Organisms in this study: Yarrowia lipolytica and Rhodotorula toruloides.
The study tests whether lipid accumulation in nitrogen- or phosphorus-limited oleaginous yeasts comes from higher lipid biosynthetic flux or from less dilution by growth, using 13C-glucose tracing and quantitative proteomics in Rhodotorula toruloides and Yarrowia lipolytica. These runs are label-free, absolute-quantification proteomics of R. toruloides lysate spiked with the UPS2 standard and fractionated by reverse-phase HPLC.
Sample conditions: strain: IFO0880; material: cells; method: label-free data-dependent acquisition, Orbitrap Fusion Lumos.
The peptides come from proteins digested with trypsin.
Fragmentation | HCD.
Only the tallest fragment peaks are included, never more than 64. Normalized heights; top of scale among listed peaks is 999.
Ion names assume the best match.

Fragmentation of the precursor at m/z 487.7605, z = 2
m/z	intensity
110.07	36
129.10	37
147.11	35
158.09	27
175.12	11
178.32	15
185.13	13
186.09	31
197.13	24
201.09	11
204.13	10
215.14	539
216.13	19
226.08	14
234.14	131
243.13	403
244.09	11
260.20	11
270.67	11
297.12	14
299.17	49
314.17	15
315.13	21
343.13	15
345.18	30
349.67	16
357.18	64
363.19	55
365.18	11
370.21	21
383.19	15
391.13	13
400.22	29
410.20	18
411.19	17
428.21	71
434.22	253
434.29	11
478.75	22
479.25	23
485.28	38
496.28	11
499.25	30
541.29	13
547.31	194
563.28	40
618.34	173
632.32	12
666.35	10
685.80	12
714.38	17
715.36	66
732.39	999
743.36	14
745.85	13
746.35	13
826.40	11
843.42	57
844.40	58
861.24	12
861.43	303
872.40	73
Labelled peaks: y1+ +K (147.11); y2+ +S (234.14); y3+ +E (363.19); y4+ +A (434.22); y5+ +I (547.31); y6+ +A (618.34); y7+ +N (732.39); y8+ +E (861.43); b2+ +LE (243.13); b3+ +N (357.18); b4+ +A (428.21); b5+ +I (541.29); y1-H2O+ (129.10); y2-H2O+ (216.13); y3-H2O+ (345.18); y7-H2O+ (714.38); y7-NH3+ (715.36); y8-H2O+ (843.42); y8-NH3+ (844.40); b4-H2O+ (410.20); b4-NH3+ (411.19); a2+ (215.14); a4+ (400.22); prec-H2O++ (478.75); prec-NH3++ (479.25); internal-NA-CO (158.09); internal-AI (185.13); internal-NA (186.09); internal-AE (201.09); internal-EN-H2O (226.08); internal-EN (244.09); internal-ENA-H2O (297.12); internal-NAI (299.17); internal-IAE (314.17); internal-ENA (315.13); internal-NAIA (370.21)
Interpretation: LENAIAESK (99%)
Chemical formula: C41H71N11O16
Calculated mass: 973.5080 Da
Error: -1.6 ppm
Backbone bonds with an ion: 8 of 8
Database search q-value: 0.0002
Order taken from the database: none